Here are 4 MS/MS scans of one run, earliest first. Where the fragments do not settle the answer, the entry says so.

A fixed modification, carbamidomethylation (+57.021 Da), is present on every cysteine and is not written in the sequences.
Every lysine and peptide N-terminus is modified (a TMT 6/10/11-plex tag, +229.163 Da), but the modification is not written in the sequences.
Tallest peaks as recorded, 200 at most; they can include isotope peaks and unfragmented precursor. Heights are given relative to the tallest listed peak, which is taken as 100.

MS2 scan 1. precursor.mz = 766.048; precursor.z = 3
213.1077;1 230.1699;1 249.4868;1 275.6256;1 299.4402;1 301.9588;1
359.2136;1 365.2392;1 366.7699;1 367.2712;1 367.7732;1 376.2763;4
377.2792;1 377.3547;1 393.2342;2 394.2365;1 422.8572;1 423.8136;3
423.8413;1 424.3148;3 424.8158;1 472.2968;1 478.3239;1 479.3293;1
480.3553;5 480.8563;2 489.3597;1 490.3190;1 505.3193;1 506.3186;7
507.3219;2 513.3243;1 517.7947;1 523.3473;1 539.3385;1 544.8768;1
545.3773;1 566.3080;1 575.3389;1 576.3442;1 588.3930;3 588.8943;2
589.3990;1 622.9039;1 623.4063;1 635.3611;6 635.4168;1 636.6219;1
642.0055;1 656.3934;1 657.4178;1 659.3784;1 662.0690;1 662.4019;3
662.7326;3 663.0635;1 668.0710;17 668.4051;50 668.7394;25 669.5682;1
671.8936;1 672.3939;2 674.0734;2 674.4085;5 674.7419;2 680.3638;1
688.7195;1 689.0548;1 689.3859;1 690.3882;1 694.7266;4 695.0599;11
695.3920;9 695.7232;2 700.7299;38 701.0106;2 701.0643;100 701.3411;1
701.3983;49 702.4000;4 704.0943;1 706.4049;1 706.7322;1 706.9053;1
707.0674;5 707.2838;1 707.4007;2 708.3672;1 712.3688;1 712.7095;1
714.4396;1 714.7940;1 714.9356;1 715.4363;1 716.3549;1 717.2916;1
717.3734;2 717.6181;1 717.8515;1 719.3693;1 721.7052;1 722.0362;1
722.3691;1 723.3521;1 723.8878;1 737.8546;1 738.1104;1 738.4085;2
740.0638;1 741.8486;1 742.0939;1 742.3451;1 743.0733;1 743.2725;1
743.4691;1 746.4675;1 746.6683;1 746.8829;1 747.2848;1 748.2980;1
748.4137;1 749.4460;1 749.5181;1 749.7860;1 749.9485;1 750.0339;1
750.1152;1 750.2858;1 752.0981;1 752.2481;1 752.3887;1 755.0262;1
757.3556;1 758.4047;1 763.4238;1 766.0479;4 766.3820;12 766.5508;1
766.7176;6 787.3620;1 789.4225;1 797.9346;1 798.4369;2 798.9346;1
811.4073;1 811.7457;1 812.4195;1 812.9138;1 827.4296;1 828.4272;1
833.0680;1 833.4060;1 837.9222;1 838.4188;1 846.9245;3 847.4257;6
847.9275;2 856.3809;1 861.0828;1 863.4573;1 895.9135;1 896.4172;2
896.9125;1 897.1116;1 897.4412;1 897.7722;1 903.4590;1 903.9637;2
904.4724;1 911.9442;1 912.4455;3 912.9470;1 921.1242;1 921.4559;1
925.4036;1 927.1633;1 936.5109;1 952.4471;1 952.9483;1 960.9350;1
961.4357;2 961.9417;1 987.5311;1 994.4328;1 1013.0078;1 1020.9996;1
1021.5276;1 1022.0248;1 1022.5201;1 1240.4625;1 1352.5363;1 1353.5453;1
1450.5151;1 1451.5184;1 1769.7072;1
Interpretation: YIS(ph)NS(ph)S(ph)SEILKK
Confidence: 0.75
Next best: YIS(ph)NS(ph)SS(ph)EILKK (prob. 0.10)
Assignments (best match): 230.1699 tag ion, 365.2392 a1, 367.2712 y2^2, 367.7732 y2^2 M+1, 376.2763 y1, 377.2792 y1 M+1, 393.2342 b1, 394.2365 b1 M+1, 423.8136 y3^2, 424.3148 y3^2 M+1, 424.8158 y3^2 M+2, 478.3239 a2, 480.3553 y4^2, 480.8563 y4^2 M+1, 506.3186 b2, 507.3219 b2 M+1, 544.8768 y5^2, 545.3773 y5^2 M+1, 575.3389 b3-H3PO4, 576.3442 b3-H3PO4 M+1, 588.3930 y6^2, 588.8943 y6^2 M+1, 589.3990 y6^2 M+2, 622.9039 y7-H3PO4^2, 623.4063 y7-H3PO4^2 M+1, 671.8936 y7^2, 689.3859 b4-H3PO4, 690.3882 b4-H3PO4 M+1, 706.4049 y8-H3PO4^2, 706.9053 y8-H3PO4^2 M+1, 746.8829 y8-NH3^2, 763.4238 y9-H3PO4^2, 766.0479 precursor^3, 787.3620 b4, 846.9245 y10-H3PO4^2, 847.4257 y10-H3PO4^2 M+1, 847.9275 y10-H3PO4^2 M+2, 856.3809 b5-H3PO4, 895.9135 y10^2, 896.4172 y10^2 M+1, 896.9125 y10^2 M+2, 903.4590 y11-H3PO4^2, 903.9637 y11-H3PO4^2 M+1, 904.4724 y11-H3PO4^2 M+2, 911.9442 b11-H3PO4^2, 912.4455 b11-H3PO4^2 M+1, 912.9470 b11-H3PO4^2 M+2, 952.4471 y11^2, 952.9483 y11^2 M+1, 960.9350 b11^2, 1352.5363 b9-H3PO4, 1353.5453 b9-H3PO4 M+1, 1450.5151 b9, 1451.5184 b9 M+1

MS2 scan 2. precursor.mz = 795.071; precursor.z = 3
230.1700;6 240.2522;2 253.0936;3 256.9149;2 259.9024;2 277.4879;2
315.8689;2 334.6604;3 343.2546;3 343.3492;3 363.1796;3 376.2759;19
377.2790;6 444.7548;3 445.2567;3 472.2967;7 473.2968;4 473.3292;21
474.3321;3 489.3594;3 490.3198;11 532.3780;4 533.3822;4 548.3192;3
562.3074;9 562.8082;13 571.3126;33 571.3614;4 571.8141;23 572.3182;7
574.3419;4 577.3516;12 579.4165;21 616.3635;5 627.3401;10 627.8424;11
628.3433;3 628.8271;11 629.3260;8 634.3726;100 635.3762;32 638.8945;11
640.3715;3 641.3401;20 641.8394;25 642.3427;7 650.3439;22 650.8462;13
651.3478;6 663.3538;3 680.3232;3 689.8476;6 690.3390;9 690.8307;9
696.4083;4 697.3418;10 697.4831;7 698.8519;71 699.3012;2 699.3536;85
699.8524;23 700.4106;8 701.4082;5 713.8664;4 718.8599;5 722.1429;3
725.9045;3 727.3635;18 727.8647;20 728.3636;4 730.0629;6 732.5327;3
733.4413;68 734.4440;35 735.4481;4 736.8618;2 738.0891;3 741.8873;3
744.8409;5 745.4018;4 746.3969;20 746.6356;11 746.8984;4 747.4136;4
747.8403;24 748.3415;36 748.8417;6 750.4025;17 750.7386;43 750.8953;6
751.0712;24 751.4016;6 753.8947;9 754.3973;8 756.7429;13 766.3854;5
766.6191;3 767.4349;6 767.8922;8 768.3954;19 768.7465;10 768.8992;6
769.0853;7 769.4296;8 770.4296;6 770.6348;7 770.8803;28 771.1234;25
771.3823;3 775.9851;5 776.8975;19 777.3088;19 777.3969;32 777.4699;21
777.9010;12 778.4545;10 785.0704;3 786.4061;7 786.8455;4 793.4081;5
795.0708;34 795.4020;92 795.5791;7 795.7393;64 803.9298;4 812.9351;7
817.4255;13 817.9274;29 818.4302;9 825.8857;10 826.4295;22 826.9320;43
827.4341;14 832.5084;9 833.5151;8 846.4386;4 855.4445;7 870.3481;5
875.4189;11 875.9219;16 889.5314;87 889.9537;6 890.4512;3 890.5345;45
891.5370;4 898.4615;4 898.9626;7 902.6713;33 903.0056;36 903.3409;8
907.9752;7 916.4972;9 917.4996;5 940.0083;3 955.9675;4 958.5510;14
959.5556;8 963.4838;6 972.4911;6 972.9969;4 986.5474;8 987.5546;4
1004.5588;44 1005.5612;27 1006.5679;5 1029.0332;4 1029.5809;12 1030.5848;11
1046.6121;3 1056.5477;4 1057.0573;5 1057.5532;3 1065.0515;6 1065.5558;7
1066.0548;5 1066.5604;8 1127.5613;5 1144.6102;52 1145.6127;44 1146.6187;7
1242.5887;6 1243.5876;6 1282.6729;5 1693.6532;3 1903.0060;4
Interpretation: IEVES(ph)FLDHN(deam)GVVGSNK
Confidence: 0.90
Chemical formula: C96[13C]8H166N23[15N]2O36P | Intensity explained: 63%
Assignments: 230.1700 tag ion, 253.0936 int(DH), 343.2546 b1, 376.2759 y1, 377.2790 y1 M+1, 472.2967 b2, 473.2968 b2 M+1, 490.3198 y2, 562.3074 y9-H2O^2, 571.3126 y9^2, 571.3614 b3, 571.8141 y9^2 M+1, 572.3182 y9^2 M+2, 577.3516 y3, 616.3635 y4-H2O, 628.8271 y10^2, 629.3260 y10^2 M+1, 634.3726 y4, 635.3762 y4 M+1, 641.3401 b9-H3PO4^2, 641.8394 b9-H3PO4^2 M+1, 642.3427 b9-H3PO4^2 M+2, 698.8519 b10-H3PO4^2, 699.3536 b10-H3PO4^2 M+1, 699.8524 b10-H3PO4^2 M+2, 700.4106 b4, 701.4082 b4 M+1, 727.3635 b11-H3PO4^2, 727.8647 b11-H3PO4^2 M+1, 728.3636 b11-H3PO4^2 M+2, 733.4413 y5, 734.4440 y5 M+1, 735.4481 y5 M+2, 747.8403 b10^2, 748.3415 b10^2 M+1, 748.8417 b10^2 M+2, 769.4296 b5-H3PO4, 770.4296 b5-H3PO4 M+1, 776.8975 b12-H3PO4^2, 777.3969 b12-H3PO4^2 M+1, 777.9010 b12-H3PO4^2 M+2, 793.4081 y13-H3PO4^2, 795.0708 precursor^3, 795.4020 precursor^3 M+1, 795.7393 precursor^3 M+2, 825.8857 b12^2, 826.4295 b13-H3PO4^2, 826.9320 b13-H3PO4^2 M+1, 827.4341 b13-H3PO4^2 M+2, 832.5084 y6, 833.5151 y6 M+1, 875.4189 b13^2, 875.9219 b13^2 M+1, 889.5314 y7, 890.5345 y7 M+1, 891.5370 y7 M+2, 898.4615 b15-H3PO4^2, 898.9626 b15-H3PO4^2 M+1, 916.4972 b6-H3PO4, 917.4996 b6-H3PO4 M+1, 986.5474 y8-H2O, 987.5546 y8-H2O M+1, 1004.5588 y8, 1005.5612 y8 M+1, 1006.5679 y8 M+2, 1029.5809 b7-H3PO4, 1030.5848 b7-H3PO4 M+1, 1127.5613 b7, 1144.6102 b8-H3PO4, 1145.6127 b8-H3PO4 M+1, 1146.6187 b8-H3PO4 M+2, 1242.5887 b8, 1243.5876 b8 M+1

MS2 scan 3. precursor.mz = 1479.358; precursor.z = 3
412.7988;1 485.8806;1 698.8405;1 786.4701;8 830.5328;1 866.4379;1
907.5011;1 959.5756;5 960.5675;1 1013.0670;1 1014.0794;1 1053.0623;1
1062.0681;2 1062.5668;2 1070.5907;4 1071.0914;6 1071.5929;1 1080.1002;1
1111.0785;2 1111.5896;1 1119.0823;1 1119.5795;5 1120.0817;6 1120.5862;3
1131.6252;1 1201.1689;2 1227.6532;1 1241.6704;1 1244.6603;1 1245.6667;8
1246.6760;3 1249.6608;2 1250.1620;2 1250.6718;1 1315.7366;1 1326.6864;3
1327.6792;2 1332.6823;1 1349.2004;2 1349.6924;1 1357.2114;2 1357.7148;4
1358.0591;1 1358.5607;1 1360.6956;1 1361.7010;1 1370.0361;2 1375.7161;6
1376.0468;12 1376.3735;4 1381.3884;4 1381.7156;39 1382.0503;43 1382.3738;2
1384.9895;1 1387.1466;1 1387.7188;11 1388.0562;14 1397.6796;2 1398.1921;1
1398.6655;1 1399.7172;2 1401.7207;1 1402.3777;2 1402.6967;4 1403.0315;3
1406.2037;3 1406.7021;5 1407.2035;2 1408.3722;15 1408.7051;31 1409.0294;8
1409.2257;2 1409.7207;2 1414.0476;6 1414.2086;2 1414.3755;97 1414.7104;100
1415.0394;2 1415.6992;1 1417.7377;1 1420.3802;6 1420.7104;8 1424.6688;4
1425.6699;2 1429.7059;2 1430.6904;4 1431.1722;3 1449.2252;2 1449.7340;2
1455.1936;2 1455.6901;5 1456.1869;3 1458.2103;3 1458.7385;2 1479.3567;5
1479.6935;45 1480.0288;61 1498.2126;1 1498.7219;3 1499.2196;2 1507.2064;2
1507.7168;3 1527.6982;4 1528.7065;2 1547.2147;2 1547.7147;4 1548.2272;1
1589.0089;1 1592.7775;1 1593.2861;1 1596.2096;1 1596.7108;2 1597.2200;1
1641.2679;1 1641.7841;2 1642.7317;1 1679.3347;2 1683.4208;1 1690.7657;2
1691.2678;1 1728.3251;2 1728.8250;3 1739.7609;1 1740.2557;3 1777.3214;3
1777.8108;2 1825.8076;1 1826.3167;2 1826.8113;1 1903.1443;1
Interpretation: VRVSDNELS(ph)DKELVDFLS(ph)EDS(ph)DNGDENLLNK
Confidence: 0.70
Next best: VRVS(ph)DNELSDKELVDFLS(ph)EDS(ph)DNGDENLLNK (prob. 0.05)
Assignments (best match): 786.4701 b5, 830.5328 y5, 959.5756 y6, 1053.0623 b14-H2O^2, 1062.0681 b14^2, 1062.5668 b14^2 M+1, 1070.5907 b15-H3PO4^2, 1071.0914 b15-H3PO4^2 M+1, 1071.5929 b15-H3PO4^2 M+2, 1111.0785 b15-NH3^2, 1111.5896 b15-NH3^2 M+1, 1119.5795 b15^2, 1120.0817 b15^2 M+1, 1120.5862 b15^2 M+2, 1131.6252 y8, 1227.6532 y9-H2O, 1245.6667 y9, 1246.6760 y9 M+1, 1249.6608 b17^2, 1250.1620 b17^2 M+1, 1250.6718 b17^2 M+2, 1326.6864 b10-H3PO4, 1327.6792 b10-H3PO4 M+1, 1360.6956 y10, 1361.7010 y10 M+1, 1397.6796 b19^2, 1398.1921 b19^2 M+1, 1406.2037 b20-H3PO4^2, 1406.7021 b20-H3PO4^2 M+1, 1407.2035 b20-H3PO4^2 M+2, 1424.6688 b10, 1425.6699 b10 M+1, 1429.7059 y11-H3PO4, 1455.1936 b20^2, 1455.6901 b20^2 M+1, 1456.1869 b20^2 M+2, 1479.3567 precursor^3, 1527.6982 y11, 1528.7065 y11 M+1, 1547.2147 b22-H3PO4^2, 1547.7147 b22-H3PO4^2 M+1, 1548.2272 b22-H3PO4^2 M+2, 1596.2096 b22^2, 1596.7108 b22^2 M+1, 1597.2200 b22^2 M+2, 1642.7317 y12, 1825.8076 y26^2, 1826.3167 y26^2 M+1, 1826.8113 y26^2 M+2

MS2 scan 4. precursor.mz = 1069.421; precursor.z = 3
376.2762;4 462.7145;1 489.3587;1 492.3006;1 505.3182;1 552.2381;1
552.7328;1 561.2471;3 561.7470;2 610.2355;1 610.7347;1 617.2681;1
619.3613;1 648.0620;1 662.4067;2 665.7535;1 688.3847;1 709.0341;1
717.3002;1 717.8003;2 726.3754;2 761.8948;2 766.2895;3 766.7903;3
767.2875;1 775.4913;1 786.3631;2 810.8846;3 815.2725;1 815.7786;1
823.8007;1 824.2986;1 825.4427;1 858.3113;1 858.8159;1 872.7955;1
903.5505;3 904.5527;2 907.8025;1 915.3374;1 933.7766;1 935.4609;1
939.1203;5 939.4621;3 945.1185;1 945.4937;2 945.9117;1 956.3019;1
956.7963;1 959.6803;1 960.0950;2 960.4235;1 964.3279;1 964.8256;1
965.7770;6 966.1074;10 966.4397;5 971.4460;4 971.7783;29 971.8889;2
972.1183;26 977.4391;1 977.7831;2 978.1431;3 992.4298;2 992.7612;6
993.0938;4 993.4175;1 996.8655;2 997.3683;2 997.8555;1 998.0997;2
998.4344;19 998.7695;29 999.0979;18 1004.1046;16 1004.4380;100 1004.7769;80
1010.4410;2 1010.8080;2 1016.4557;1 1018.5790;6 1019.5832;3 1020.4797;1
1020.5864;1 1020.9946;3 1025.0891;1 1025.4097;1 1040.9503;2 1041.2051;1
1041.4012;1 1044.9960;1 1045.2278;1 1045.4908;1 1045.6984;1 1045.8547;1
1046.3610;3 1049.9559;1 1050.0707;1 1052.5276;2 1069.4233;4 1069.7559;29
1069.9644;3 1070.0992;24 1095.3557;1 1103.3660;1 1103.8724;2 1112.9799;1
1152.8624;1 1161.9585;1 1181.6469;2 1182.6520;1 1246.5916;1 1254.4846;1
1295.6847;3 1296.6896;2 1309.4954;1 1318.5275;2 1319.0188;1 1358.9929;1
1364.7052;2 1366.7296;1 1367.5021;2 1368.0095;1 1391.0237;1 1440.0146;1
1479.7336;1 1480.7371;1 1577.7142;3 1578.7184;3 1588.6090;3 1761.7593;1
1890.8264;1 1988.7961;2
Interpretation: VYGILQDYNS(ph)DS(ph)NES(ph)EHS(ph)NEK
Confidence: 0.90
Chemical formula: C117[13C]8H194N30[15N]2O58P4 | Intensity explained: 14%
Assignments: 376.2762 y1, 492.3006 b2, 505.3182 y2, 561.2471 y7-H3PO4^2, 561.7470 y7-H3PO4^2 M+1, 610.2355 y7^2, 610.7347 y7^2 M+1, 619.3613 y3, 662.4067 b4, 665.7535 y8-H2O^2, 688.3847 y4-H3PO4, 766.2895 y10-H3PO4^2, 766.7903 y10-H3PO4^2 M+1, 767.2875 y10-H3PO4^2 M+2, 775.4913 b5, 786.3631 y4, 815.2725 y10^2, 815.7786 y10^2 M+1, 823.8007 y11-H3PO4^2, 824.2986 y11-H3PO4^2 M+1, 825.4427 y5-H3PO4, 872.7955 y11^2, 903.5505 b6, 904.5527 b6 M+1, 964.3279 y13-H3PO4^2, 964.8256 y13-H3PO4^2 M+1, 1018.5790 b7, 1019.5832 b7 M+1, 1020.5864 b7 M+2, 1045.8547 y14-H3PO4^2, 1046.3610 y14-H3PO4^2 M+1, 1069.4233 precursor^3, 1103.3660 y15-H3PO4^2, 1103.8724 y15-H3PO4^2 M+1, 1161.9585 b17-H3PO4^2, 1181.6469 b8, 1182.6520 b8 M+1, 1295.6847 b9, 1296.6896 b9 M+1, 1364.7052 b10-H3PO4, 1479.7336 b11-H3PO4, 1480.7371 b11-H3PO4 M+1, 1577.7142 b11, 1578.7184 b11 M+1

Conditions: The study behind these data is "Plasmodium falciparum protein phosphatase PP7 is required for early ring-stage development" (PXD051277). The specimen is from Plasmodium falciparum 3D7. Experimental condition: strain: 3D7 DiCre PP7-HA:loxP; material: schizonts (saponin-lysed parasite pellet); medium: RPMI 1640 with Albumax II in human erythrocytes; extract: SMOAC phosphopeptide enrichment, basic reversed-phase fractionation; tmt channels: vehicle (DMSO) vs rapamycin-induced PP7 disruption, 5 each; fraction: fraction 4. The digestion used trypsin. Instrument: Orbitrap Eclipse; fragmentation: CID.